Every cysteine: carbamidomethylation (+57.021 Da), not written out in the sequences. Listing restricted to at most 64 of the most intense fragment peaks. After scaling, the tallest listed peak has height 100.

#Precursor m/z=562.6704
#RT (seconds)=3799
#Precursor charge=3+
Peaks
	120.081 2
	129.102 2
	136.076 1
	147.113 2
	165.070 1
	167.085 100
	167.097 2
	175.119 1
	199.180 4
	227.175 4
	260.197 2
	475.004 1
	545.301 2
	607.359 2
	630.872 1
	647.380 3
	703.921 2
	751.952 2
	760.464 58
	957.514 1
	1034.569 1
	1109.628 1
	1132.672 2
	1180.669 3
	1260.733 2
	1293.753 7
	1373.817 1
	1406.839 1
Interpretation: IGVLRVDDQIAIVFK (0.90)
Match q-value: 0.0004
Fragment ions:
120.081: imm F
129.102: y1-18
147.113: y1
647.380: b12(2+)
1109.628: b10
1180.669: b11
1293.753: b12

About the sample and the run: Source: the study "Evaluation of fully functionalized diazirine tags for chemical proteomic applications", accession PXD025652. Derived from Homo sapiens. Cleaved with trypsin. MS/MS on Orbitrap Fusion Lumos, fragmentation by HCD.